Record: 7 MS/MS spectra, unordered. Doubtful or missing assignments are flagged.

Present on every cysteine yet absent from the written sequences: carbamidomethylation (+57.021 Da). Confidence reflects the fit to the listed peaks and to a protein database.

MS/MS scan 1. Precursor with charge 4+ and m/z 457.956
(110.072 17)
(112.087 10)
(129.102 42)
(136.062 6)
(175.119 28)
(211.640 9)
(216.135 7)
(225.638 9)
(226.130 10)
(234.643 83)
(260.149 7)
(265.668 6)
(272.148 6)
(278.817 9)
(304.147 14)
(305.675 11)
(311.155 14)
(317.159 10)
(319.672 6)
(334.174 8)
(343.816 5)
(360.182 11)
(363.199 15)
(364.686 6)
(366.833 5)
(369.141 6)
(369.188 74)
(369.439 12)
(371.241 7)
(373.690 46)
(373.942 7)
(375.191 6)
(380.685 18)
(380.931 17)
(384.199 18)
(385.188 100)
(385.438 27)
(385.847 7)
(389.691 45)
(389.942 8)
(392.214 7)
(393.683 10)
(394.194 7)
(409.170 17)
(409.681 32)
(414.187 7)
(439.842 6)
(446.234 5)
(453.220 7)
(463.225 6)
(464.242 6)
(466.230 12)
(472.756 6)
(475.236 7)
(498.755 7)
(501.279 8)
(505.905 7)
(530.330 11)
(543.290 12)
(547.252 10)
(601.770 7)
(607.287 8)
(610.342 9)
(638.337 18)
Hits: none found

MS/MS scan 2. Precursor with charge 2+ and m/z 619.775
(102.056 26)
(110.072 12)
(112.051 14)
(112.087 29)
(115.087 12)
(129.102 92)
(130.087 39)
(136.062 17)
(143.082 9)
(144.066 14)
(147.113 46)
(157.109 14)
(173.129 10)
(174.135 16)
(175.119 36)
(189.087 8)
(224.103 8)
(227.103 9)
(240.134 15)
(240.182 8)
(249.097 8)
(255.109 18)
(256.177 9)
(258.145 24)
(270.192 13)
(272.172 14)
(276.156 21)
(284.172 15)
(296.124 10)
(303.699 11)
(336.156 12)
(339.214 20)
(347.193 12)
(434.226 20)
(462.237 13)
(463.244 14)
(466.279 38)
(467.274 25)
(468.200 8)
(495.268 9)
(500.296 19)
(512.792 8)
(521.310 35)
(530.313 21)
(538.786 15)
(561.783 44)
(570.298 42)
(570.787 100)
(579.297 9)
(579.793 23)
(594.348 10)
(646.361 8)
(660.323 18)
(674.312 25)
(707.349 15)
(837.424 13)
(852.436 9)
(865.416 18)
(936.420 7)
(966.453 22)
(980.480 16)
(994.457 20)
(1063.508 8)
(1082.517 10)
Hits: no reliable match

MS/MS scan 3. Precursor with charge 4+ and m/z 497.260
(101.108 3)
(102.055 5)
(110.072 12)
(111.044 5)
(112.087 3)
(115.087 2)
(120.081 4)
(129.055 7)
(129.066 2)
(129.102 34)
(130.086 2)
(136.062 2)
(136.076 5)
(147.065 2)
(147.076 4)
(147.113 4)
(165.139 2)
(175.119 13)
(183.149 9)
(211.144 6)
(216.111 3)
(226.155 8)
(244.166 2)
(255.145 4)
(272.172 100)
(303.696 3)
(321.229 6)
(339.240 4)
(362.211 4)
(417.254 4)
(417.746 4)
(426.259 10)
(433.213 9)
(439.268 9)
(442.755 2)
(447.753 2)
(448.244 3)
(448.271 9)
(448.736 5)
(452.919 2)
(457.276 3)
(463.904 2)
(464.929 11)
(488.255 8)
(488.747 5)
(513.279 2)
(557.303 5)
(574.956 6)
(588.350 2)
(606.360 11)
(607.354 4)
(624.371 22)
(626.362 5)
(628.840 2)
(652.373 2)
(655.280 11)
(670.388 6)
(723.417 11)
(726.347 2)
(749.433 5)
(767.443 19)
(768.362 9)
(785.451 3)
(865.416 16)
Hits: unassigned

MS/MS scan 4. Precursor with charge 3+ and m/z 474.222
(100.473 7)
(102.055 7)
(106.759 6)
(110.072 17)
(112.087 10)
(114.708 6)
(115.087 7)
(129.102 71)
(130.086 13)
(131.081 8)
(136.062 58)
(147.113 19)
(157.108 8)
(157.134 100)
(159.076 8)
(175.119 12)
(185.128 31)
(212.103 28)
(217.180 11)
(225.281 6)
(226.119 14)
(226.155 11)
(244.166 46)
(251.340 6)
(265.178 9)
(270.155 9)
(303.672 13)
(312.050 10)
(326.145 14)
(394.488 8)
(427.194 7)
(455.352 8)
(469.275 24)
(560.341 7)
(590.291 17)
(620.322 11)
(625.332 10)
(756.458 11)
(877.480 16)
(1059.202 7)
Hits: unidentified

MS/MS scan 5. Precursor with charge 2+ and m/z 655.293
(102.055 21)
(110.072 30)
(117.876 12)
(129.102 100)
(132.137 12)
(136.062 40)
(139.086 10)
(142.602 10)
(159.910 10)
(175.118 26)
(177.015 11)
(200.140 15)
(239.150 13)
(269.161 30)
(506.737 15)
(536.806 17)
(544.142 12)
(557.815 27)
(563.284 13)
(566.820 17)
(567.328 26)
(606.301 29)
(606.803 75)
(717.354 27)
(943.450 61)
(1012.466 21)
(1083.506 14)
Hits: unidentified

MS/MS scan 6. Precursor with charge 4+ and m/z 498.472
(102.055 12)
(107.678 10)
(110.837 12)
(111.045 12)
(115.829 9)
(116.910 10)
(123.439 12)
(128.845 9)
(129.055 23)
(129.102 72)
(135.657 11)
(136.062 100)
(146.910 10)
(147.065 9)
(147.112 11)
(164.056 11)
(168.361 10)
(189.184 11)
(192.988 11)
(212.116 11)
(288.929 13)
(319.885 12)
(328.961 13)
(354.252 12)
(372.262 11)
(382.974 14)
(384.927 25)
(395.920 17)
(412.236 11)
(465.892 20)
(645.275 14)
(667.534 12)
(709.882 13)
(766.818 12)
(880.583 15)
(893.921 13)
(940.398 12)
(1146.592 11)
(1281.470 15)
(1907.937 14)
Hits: not identified

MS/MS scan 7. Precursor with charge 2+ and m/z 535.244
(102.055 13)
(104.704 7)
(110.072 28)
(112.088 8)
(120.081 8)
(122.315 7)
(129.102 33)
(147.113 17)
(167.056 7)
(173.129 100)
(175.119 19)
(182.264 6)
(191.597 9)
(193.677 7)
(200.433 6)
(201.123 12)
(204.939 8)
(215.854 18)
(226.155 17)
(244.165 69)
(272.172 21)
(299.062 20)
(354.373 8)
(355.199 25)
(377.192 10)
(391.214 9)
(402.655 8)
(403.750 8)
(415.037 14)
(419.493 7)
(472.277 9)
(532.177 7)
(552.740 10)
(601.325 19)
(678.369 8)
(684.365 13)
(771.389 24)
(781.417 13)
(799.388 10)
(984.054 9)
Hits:
1) SLST[+79.9663]EVEPK (confidence 65%)
2) SLS[+79.9663]TEVEPK (confidence 35%)
From protein: Testis-expressed protein 2 (TEX2, Q8IWB9)
Matched peaks for the first candidate: imm(E) at 102.055 | y1-H2O at 129.102 | y1 at 147.113 | a2 at 173.129 | b2 at 201.123 | y2-H2O at 226.155 | y2 at 244.165 | y3-H2O at 355.199 | y4 at 472.277 | y5 at 601.325 | y7-H3PO4 at 771.389

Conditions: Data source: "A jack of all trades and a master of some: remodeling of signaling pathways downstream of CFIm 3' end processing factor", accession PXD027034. Material from Homo sapiens was analysed. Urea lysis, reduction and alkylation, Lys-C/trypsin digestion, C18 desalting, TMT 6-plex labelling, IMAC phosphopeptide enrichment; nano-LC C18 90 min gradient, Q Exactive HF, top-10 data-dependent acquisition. Spectrometer: Q Exactive HF.